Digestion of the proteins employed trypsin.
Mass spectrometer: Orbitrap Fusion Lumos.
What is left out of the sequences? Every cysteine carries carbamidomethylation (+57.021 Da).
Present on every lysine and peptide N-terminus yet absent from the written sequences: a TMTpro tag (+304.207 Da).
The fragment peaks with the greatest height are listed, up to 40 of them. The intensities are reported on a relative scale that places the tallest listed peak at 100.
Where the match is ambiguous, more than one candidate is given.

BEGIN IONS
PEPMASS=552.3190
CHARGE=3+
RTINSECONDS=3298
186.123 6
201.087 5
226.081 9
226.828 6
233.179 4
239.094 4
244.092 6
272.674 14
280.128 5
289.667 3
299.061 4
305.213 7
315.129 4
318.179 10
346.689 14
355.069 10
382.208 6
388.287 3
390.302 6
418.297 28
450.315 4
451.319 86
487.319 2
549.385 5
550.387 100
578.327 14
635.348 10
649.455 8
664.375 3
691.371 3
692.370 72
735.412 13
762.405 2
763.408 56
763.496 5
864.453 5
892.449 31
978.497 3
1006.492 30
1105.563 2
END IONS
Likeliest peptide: ICGGAENVVK (99%)
Monoisotopic mass: 1653.9369 Da | Precursor error: -1.1 ppm
Marked peaks: 201.087 int(AE); 226.081 int(EN-H2O); 244.092 int(EN); 305.213 intact tag; 315.129 int(AEN); 390.302 a1+; 418.297 b1+; 451.319 y1+; 550.387 y2+; 578.327 b2+; 635.348 b3+; 649.455 y3+; 664.375 a4+; 692.370 b4+; 735.412 a5+; 763.408 b5+; 763.496 y4+; 864.453 a6+; 892.449 b6+; 978.497 a7+; 1006.492 b7+; 1105.563 b8+